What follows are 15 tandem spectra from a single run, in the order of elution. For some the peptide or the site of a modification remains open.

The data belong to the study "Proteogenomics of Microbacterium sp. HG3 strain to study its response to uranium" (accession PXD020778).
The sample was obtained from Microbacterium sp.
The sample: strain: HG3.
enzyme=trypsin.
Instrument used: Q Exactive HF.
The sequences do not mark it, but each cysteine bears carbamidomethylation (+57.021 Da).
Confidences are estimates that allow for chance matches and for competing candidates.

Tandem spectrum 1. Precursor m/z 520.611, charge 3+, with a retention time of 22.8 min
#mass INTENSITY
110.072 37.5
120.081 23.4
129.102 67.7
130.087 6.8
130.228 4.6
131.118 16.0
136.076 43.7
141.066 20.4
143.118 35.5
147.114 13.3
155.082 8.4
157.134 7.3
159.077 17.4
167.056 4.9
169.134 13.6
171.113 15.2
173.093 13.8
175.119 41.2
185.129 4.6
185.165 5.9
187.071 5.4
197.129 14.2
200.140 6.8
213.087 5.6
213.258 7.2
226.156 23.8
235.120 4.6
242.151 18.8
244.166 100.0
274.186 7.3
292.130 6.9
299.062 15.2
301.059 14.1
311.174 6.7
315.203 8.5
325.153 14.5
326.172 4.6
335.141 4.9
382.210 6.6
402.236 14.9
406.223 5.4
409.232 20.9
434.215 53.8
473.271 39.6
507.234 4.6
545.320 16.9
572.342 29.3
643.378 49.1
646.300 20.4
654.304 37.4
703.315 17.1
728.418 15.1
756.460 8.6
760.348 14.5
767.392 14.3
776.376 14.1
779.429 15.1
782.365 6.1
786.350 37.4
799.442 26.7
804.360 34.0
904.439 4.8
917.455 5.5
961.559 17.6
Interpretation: RYNPDGTIAVASAPK
Estimated confidence: firm, 99%
What each peak is: 129.10 = y1-H2O | 130.09 = y1-NH3 | 136.08 = imm. Y | 141.07 = GT-H2O internal | 143.12 = AV-CO internal | 147.11 = y1 | 157.13 = IA-CO internal | 159.08 = GT internal | 171.11 = AV internal | 185.13 = IA internal | 213.09 = PD internal | 226.16 = y2-H2O | 242.15 = AVA internal | 244.17 = y2 | 315.20 = y3 | 402.24 = y4 | 406.22 = a3 | 434.22 = b3 | 473.27 = y5 | 572.34 = y6 | 643.38 = y7 | 646.30 = b5 | 703.32 = b6 | 756.46 = y8 | 786.35 = b7-H2O | 804.36 = b7 | 917.46 = b8
Probable co-eluting peptide: LRQFPHQFSGGMR (3+, m/z 520.93): 175.12 = y1 | 507.23 = y5 | 545.32 = b4 | 654.30 = y6 | 779.43 = b6 | 782.37 = y7

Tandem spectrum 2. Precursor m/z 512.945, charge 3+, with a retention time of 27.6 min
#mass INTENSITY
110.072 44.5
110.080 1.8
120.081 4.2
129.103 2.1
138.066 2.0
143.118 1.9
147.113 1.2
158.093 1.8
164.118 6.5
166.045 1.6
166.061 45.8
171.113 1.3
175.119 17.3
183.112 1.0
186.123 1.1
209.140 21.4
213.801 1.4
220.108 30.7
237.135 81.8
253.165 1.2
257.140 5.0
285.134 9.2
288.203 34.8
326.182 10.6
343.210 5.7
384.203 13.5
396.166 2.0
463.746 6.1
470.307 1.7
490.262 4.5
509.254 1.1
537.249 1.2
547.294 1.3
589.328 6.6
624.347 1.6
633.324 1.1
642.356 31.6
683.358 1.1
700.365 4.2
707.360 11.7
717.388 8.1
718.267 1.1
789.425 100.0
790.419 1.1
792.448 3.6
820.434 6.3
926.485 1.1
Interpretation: HGRGELGIQVSDIR
Estimated confidence: firm, 99%
What each peak is: 110.07 = imm. H | 158.09 = y1-NH3 | 175.12 = y1 | 288.20 = y2 | 490.26 = y4 | 509.25 = a5 | 537.25 = b5 | 589.33 = y5 | 700.37 = y6-NH3 | 707.36 = b7 | 717.39 = y6 | 792.45 = a8 | 820.43 = b8
Probable co-eluting peptide: VHFEGLPAR (2+, m/z 513.28): 237.14 = b2 | 343.21 = y3 | 384.20 = b3 | 642.36 = y6 | 789.43 = y7 | 926.49 = y8

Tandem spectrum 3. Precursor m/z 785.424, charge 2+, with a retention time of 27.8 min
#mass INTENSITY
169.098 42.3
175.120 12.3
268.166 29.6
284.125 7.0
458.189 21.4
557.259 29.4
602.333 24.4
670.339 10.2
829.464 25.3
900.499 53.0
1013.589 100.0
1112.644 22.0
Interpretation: SSDPAVLAQVANNKR
Estimated confidence: good, 90%
What each peak is: 169.10 = PA internal | 175.12 = y1 | 268.17 = PAV internal | 284.13 = DPA internal | 458.19 = b5 | 557.26 = b6 | 602.33 = y5 | 670.34 = b7 | 829.46 = y7 | 900.50 = y8 | 1013.59 = y9 | 1112.64 = y10

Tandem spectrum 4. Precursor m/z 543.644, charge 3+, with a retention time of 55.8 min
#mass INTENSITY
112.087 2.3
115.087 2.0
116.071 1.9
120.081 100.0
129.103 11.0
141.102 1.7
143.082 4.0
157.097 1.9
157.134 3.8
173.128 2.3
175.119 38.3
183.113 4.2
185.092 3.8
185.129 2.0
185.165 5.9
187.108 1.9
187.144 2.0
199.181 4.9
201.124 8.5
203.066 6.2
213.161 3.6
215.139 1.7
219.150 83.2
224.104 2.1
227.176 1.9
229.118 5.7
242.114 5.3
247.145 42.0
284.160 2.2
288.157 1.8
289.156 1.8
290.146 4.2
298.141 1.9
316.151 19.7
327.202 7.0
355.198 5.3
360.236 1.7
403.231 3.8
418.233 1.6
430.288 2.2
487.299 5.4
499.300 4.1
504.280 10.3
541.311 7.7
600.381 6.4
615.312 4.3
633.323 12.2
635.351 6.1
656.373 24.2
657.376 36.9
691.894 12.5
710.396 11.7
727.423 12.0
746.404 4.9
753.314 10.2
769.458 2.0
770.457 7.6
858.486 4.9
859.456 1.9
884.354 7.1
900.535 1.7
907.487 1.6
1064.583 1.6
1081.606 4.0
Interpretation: FVISTPSGLPAEVRR
Estimated confidence: good, 90%
What each peak is: 112.09 = imm. R-NH3 | 120.08 = imm. F | 157.10 = PS-CO internal | 173.13 = IS-CO internal | 175.12 = y1 | 183.11 = IS-H2O internal | 185.09 = PS internal | 185.17 = VI-CO internal | 201.12 = IS internal | 213.16 = VI internal | 219.15 = a2 | 224.10 = PSG-H2O internal | 229.12 = EV internal | 242.11 = PSG internal | 247.15 = b2 | 298.14 = PAE internal | 355.20 = PSGL internal | 430.29 = y3 | 541.31 = y10++ | 635.35 = y12++ | 691.89 = y13++ | 710.40 = y6-NH3 | 727.42 = y6 | 1064.58 = y10-NH3 | 1081.61 = y10

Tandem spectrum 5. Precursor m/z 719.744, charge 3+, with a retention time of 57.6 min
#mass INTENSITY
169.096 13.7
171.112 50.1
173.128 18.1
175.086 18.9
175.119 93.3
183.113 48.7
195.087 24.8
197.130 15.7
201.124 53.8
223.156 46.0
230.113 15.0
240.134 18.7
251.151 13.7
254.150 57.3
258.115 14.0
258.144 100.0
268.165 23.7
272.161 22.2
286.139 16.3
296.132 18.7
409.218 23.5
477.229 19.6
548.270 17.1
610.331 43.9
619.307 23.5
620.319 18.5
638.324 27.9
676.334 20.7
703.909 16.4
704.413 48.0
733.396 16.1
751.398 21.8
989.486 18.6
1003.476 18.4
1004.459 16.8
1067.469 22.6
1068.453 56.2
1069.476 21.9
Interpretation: LSAATGHLPAPVAVIDREALR
Estimated confidence: good, 90%
What each peak is: 173.13 = a2 | 175.12 = y1 | 183.11 = b2-H2O | 201.12 = b2 | 230.11 = SAA internal | 254.15 = b3-H2O | 268.17 = APV internal | 272.16 = b3 | 409.22 = TGHL internal | 610.33 = a7 | 620.32 = b7-H2O | 638.32 = b7 | 703.91 = y13++ | 733.40 = b8-H2O
Probable co-eluting peptide: VADAAAAVKADSVDAALAASAGDK (3+, m/z 720.04): 171.11 = b2 | 286.14 = b3 | 477.23 = y5 | 548.27 = y6 | 619.31 = y7 | 989.49 = y11

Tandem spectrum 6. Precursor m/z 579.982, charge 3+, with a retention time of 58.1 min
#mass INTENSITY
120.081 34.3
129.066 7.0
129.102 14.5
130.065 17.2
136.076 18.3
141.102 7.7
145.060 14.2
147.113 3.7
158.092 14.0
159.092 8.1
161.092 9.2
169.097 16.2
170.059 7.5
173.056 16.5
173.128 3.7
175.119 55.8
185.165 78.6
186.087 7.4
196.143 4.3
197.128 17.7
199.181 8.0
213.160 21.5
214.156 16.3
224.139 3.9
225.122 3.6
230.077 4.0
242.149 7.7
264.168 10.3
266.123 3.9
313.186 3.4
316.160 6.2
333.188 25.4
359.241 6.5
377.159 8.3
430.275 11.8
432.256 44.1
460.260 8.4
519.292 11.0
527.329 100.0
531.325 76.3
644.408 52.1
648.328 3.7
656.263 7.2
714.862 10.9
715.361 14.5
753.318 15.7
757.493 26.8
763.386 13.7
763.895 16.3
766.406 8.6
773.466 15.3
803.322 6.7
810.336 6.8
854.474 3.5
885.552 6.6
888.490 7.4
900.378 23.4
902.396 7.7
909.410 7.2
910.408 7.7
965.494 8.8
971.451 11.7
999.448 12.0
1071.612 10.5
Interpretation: LVPPGRDDDFVPAIAR
Estimated confidence: firm, 99%
What each peak is: 120.08 = imm. F | 158.09 = y1-NH3 | 175.12 = y1 | 185.17 = a2 | 213.16 = b2 | 264.17 = y5++ | 359.24 = y3 | 430.28 = y4 | 527.33 = y5 | 656.26 = PGRDDD internal | 714.86 = y13++ | 715.36 = y13++ isotope | 763.39 = y14++ | 773.47 = y7 | 888.49 = y8
Probable co-eluting peptide: QLANKLDAQLIVVGTR (3+, m/z 580.34): 242.15 = b2 | 313.19 = b3 | 333.19 = y3 | 432.26 = y4 | 531.33 = y5 | 644.41 = y6 | 757.49 = y7 | 854.47 = b8 | 885.55 = y8 | 1071.61 = y10

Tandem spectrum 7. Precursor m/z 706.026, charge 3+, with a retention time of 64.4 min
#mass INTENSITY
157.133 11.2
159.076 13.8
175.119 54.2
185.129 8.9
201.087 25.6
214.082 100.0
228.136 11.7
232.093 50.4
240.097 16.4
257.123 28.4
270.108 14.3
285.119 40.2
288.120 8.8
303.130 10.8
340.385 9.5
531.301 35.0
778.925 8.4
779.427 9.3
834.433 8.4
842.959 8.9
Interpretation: SGSAEQVQQTIEVLDEARR
Estimated confidence: good, 90%
What each peak is: 159.08 = SA internal | 175.12 = y1 | 201.09 = AE internal | 214.08 = b3-H2O | 228.14 = QV internal | 232.09 = b3 | 257.12 = QQ internal | 270.11 = SAE-H2O internal | 285.12 = b4-H2O | 288.12 = SAE internal | 303.13 = b4 | 531.30 = y4 | 778.93 = y13++ | 779.43 = y13++ isotope | 842.96 = y14++

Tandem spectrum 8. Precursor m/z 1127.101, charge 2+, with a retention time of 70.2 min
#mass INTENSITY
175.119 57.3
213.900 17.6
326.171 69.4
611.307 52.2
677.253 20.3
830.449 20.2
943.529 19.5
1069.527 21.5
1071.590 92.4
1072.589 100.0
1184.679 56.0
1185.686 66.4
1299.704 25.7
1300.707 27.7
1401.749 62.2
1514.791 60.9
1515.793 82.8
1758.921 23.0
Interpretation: LGDPLDKNTDIGAINSAAQLAR
Estimated confidence: good, 90%
What each peak is: 175.12 = y1 | 326.17 = DPL internal | 611.31 = b6 | 830.45 = y8 | 943.53 = y9 | 1069.53 = b10 | 1071.59 = y11 | 1072.59 = y11 isotope | 1184.68 = y12 | 1185.69 = y12 isotope | 1299.70 = y13 | 1300.71 = y13 isotope | 1514.79 = y15 | 1515.79 = y15 isotope

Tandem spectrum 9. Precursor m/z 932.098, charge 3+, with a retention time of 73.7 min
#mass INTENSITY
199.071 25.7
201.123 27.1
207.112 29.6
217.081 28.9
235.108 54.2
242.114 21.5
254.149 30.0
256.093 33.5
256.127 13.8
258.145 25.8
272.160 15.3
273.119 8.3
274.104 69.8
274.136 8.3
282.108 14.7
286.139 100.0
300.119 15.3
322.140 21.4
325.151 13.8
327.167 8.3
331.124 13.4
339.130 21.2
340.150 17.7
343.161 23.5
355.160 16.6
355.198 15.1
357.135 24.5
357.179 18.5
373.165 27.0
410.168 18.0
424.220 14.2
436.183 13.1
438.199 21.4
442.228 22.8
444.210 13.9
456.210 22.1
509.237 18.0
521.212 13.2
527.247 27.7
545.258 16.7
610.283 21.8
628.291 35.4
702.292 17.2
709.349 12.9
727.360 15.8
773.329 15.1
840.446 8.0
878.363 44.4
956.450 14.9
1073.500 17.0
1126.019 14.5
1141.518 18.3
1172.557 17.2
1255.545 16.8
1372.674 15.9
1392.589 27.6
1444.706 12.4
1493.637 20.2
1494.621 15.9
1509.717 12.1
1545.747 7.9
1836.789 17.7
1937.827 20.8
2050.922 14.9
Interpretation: VGESTATVLTNDLTHDYVHENSAYAS
Estimated confidence: good, 90%
What each peak is: 254.15 = ATV-H2O internal | 256.09 = GES-H2O internal | 258.15 = a3 | 272.16 = ATV internal | 273.12 = NSA internal | 274.10 = GES internal | 286.14 = b3 | 322.14 = y3-H2O | 331.12 = TND internal | 340.15 = y3 | 343.16 = NDL internal | 355.16 = b4-H2O | 373.17 = b4 | 436.18 = NSAY internal | 444.21 = LTND internal | 456.21 = b5-H2O | 527.25 = b6-H2O | 545.26 = b6 | 628.29 = b7-H2O | 727.36 = b8-H2O | 840.45 = b9-H2O | 878.36 = y8 | 1255.55 = y11 | 1392.59 = y12 | 1493.64 = y13

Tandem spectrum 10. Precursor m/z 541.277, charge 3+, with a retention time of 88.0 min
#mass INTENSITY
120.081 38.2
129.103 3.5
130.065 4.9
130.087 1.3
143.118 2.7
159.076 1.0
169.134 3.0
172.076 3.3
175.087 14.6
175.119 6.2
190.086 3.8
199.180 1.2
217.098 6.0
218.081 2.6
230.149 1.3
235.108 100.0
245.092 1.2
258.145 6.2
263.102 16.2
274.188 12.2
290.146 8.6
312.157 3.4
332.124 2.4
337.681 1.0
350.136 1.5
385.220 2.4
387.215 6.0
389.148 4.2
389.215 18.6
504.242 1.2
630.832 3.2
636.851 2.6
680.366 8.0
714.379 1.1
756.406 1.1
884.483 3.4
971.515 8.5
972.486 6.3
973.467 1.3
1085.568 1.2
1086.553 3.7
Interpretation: DFSGIITDIRDDRV
Estimated confidence: good, 90%
What each peak is: 120.08 = imm. F | 235.11 = a2 | 245.09 = b2-H2O | 258.15 = SGI internal | 263.10 = b2 | 274.19 = y2 | 332.12 = b3-H2O | 350.14 = b3 | 385.22 = DIR internal | 387.22 = y6++ | 389.15 = b4-H2O | 389.22 = y3 | 504.24 = y4 | 636.85 = y11++ | 680.37 = y12++ | 756.41 = y6-NH3 | 1085.57 = y9-NH3

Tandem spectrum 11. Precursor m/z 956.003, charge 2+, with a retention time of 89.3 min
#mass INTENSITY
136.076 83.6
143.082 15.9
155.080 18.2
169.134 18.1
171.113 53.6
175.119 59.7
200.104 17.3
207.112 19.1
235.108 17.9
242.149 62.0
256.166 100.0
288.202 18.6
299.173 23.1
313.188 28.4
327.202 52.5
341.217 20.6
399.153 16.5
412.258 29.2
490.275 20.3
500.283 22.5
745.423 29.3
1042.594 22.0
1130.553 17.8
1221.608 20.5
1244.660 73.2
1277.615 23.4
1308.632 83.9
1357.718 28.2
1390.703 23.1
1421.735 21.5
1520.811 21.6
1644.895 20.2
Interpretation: AALAYLSDM(ox)TIQESILR
Estimated confidence: firm, 99%
What each peak is: 136.08 = imm. Y | 143.08 = b2 | 175.12 = y1 | 207.11 = AY-CO internal | 235.11 = AY internal | 242.15 = IQ internal | 256.17 = b3 | 288.20 = y2 | 327.20 = b4 | 490.28 = b5 | 745.42 = y6 | 1042.59 = y9-CH4SO | 1221.61 = y10 | 1277.62 = b12-NH3 | 1308.63 = y11 | 1421.74 = y12

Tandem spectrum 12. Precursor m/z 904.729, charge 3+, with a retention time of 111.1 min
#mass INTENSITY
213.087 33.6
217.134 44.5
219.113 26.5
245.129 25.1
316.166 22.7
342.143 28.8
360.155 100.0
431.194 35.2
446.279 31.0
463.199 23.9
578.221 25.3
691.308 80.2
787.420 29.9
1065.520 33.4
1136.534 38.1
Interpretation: DPFAM(ox)LPFCGYNM(ox)ADYFGHWLK
Estimated confidence: good, 90%
What each peak is: 213.09 = b2 | 217.13 = PF-CO internal | 219.11 = FA internal | 245.13 = PF internal | 316.17 = PFA internal | 342.14 = b3-H2O | 360.16 = b3 | 431.19 = b4 | 446.28 = y3 | 463.20 = PFAM(ox) internal | 578.22 = b5 | 691.31 = b6 | 787.42 = y6 | 1065.52 = y8 | 1136.53 = y9

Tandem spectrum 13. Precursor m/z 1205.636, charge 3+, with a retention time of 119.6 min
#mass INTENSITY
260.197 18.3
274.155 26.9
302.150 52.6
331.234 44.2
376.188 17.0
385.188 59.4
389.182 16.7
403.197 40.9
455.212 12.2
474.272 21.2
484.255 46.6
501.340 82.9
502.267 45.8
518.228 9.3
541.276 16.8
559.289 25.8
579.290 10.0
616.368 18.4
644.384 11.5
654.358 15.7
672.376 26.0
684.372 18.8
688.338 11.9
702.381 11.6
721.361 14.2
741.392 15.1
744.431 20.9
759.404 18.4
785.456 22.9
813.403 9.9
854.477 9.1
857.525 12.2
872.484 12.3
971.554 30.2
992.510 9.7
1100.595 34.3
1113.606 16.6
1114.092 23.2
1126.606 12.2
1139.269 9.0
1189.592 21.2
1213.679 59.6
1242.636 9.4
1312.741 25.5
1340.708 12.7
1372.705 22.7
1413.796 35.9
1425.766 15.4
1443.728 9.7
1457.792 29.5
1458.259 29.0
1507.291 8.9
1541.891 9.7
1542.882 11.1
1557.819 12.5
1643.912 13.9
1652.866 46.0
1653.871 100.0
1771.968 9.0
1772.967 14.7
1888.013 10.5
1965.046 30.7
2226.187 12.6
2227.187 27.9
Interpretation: LSPGFTVGILM(ox)QEPELDETKTVLENIQDGIAIK
Estimated confidence: firm, 99%
What each peak is: 260.20 = y2 | 302.15 = PGF internal | 331.23 = y3 | 389.18 = SPGF internal | 403.20 = PGFT internal | 455.21 = PELD internal | 474.27 = a5 | 484.26 = b5-H2O | 501.34 = y5 | 502.27 = b5 | 518.23 = LM(ox)QE internal | 559.29 = PGFTVG internal | 616.37 = y6 | 684.37 = b7-H2O | 702.38 = b7 | 741.39 = b8-H2O | 744.43 = y7 | 759.40 = b8 | 854.48 = b9-H2O | 872.48 = b9 | 971.55 = y9 | 1100.60 = y10 | 1113.61 = y20++ | 1213.68 = y11 | 1312.74 = y12 | 1413.80 = y13 | 1541.89 = y14 | 1542.88 = y14 isotope | 1771.97 = y16 | 1772.97 = y16 isotope | 2226.19 = y20 | 2227.19 = y20 isotope

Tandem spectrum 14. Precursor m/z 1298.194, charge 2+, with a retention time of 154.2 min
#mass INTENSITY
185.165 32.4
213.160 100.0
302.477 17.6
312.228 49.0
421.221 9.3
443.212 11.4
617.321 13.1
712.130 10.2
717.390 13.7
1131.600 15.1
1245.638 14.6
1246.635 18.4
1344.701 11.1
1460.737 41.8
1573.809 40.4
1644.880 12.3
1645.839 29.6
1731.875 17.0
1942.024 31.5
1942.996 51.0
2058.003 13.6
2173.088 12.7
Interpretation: VLVLDDPLSALDVDTEALVEEALR
Estimated confidence: tentative, 60%
What each peak is: 185.17 = a2 | 213.16 = b2 | 312.23 = b3 | 443.21 = VLDD internal | 617.32 = y5 | 1245.64 = y11 | 1246.64 = y11 isotope | 1344.70 = y12

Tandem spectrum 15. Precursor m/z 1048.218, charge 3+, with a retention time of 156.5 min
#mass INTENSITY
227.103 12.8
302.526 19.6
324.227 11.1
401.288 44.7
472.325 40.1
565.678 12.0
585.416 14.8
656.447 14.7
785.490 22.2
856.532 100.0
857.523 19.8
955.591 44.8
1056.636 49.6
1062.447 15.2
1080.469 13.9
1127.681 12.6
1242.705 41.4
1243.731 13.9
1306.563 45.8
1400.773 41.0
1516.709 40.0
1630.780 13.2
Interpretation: YGPDTAGGLM(ox)TPEPIILSADATVAEALALIR
Estimated confidence: good, 90%
What each peak is: 227.10 = PE internal | 324.23 = PII internal | 401.29 = y3 | 472.33 = y4 | 585.42 = y5 | 656.45 = y6 | 785.49 = y7 | 856.53 = y8 | 955.59 = y9 | 1056.64 = y10 | 1062.45 = b11-H2O | 1080.47 = b11 | 1127.68 = y11 | 1242.71 = y12 | 1306.56 = b13 | 1400.77 = y14 | 1516.71 = b15